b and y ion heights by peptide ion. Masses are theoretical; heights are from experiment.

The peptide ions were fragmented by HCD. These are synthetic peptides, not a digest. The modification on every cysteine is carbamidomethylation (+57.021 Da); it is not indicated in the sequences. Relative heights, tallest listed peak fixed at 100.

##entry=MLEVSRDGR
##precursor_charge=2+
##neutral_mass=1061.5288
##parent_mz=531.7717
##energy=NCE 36
175.119=36 y1+
232.140=100 y2+
245.132=26 b2+
295.654=4 y5++
345.188=15 y6++
347.167=33 y3+
374.174=18 b3+
409.709=3 y7++
466.251=15 y8++
716.376=7 b6+
818.411=23 y7+
831.403=51 b7+
$$$$

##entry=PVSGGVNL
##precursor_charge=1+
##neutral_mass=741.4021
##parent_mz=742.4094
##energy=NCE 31
197.128=49 b2+
246.145=62 y2+
284.160=51 b3+
341.182=17 b4+
398.203=87 b5+
497.272=100 b6+
546.288=27 y6+
611.315=24 b7+
$$$$

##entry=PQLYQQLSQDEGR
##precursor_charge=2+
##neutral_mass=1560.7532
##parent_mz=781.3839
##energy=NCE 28
175.119=3 y1+
226.119=100 b2+
232.140=15 y2+
339.203=61 b3+
361.183=23 y3+
476.210=11 y4+
502.266=21 b4+
604.269=12 y5+
630.325=11 b5+
668.828=3 y11++
691.301=53 y6+
732.857=5 y12++
758.383=13 b6+
804.385=42 y7+
871.467=13 b7+
932.443=40 y8+
958.499=3 b8+
1060.502=47 y9+
1086.558=2 b9+
1201.585=6 b10+
1223.565=62 y10+
1330.627=2 b11+
1336.649=62 y11+
1464.708=4 y12+
$$$$